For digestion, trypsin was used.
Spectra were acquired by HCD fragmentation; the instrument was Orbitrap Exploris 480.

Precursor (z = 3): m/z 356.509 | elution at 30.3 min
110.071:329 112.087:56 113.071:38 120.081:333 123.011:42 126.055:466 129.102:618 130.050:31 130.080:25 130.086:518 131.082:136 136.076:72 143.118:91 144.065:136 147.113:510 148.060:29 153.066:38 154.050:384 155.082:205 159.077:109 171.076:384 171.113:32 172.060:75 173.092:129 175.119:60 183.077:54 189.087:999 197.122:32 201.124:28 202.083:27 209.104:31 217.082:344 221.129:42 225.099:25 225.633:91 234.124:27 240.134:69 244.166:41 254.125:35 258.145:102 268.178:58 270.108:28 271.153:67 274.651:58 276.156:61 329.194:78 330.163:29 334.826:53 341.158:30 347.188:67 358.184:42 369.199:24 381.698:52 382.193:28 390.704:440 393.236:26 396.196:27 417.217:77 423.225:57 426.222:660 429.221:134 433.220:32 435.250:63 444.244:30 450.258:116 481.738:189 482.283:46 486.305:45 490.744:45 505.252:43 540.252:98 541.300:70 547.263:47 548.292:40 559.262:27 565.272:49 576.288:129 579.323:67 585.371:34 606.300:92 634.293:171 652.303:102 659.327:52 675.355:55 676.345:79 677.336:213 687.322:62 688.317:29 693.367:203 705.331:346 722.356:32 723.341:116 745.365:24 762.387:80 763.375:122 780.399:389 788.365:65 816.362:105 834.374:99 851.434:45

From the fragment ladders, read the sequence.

The 3+ precursor at m/z 356.509 corresponds to a neutral mass of 1066.505 Da.

y-ion series, C-terminus onward, starting at 19.018 (water plus a proton):
y1 147.113: +128.095 = K
y2 276.156: +129.043 = E
y3 423.225: +147.069 = F
y4 579.323: +156.098 = R
y5 693.367: +114.044 = N
y6 780.399: +87.032 = S
y7 851.434: +71.035 = A
Going from the last y ion to the whole peptide (MH+): 216.08 = a gap that could be D + T, or E + S

These singly charged ions give only part of the sequence: (216.08 Da)ASNRFEK.

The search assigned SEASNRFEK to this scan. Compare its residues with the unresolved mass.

SE weighs 216.075, for the gap of 216.08.
Calculated mass 1066.504 Da; observed 1066.505 Da.

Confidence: 99%
Ion assignments:
* 147.113 = y1
* 276.156 = y2
* 423.225 = y3
* 579.323 = y4
* 693.367 = y5
* 347.188 = y5++
* 780.399 = y6
* 390.704 = y6++
* 851.434 = y7
* 426.222 = y7++
* 490.744 = y8++
* 217.082 = b2
* 129.102 = y1-H2O
* 130.086 = y1-NH3
* 258.145 = y2-H2O
* 675.355 = y5-H2O
* 676.345 = y5-NH3
* 762.387 = y6-H2O
* 763.375 = y6-NH3
* 381.698 = y6-H2O++
* 382.193 = y6-NH3++
* 417.217 = y7-H2O++
* 481.738 = y8-H2O++
* 270.108 = b3-H2O
* 189.087 = a2
* 131.082 = int. AS-CO
* 159.077 = int. AS
* 202.083 = int. SN
* 271.153 = int. NR
* 358.184 = int. SNR
* 429.221 = int. ASNR
* 433.220 = int. RFE
* 505.252 = int. SNRF
* 547.263 = int. NRFE
* 112.087 = immonium R-NH3
* 120.081 = immonium F